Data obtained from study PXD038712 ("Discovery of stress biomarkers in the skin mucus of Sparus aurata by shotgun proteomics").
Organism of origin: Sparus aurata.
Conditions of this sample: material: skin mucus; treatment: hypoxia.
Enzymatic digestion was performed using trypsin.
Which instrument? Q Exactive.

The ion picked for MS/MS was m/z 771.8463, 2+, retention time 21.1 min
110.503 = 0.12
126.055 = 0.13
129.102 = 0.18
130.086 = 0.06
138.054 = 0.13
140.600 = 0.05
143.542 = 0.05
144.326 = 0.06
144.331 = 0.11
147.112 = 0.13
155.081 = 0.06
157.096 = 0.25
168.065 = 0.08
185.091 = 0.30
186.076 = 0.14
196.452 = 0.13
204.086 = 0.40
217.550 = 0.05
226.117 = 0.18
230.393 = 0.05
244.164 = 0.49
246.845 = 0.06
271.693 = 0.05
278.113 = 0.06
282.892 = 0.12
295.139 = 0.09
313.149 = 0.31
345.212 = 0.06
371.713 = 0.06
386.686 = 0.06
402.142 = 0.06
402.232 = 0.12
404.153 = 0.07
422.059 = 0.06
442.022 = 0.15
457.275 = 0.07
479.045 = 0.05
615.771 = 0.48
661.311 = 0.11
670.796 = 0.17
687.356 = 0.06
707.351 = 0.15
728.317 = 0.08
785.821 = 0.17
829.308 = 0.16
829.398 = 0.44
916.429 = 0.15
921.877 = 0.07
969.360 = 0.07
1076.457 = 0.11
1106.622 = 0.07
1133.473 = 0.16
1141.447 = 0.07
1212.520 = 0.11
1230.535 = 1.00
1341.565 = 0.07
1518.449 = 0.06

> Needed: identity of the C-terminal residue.
Lysine, i.e. K.

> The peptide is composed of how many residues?
Number of residues: 16.

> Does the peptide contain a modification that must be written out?
Yes. Modification(s): carbamidomethylation on C6.

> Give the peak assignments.
mz,ion
147.112,y1 +K
244.164,y2 +P
345.212,y3 +T
402.232,y4 +G
661.311,y7 +GSD
829.398,y9 +PA
916.429,y10 +S
1076.457,y11 +C[+57.0215]
1133.473,y12 +G
1230.535,y13 +P
615.771,y13^2
728.317,y15^2 +PQ
185.091,b2 +SP
313.149,b3 +Q
1141.447,b12
129.102,y1-H2O
130.086,y1-NH3
1212.520,y13-H2O
1341.565,y14-NH3
670.796,y14-H2O^2
295.139,b3-H2O
157.096,a2
155.081,int. PG
226.117,int. PQ
402.142,int. PGC[+57.0215]S

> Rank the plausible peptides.
SPQPGC[+57.0215]SPAGSDGTPK
Confidence: almost certain

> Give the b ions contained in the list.
b2, b3 and b12.

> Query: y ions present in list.
y1, y2, y3, y4, y7, y9, y10, y11, y12, y13 and y15.

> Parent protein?
Nipped-B protein (NIPBL, A0A671VCF3), residues 266 to 281.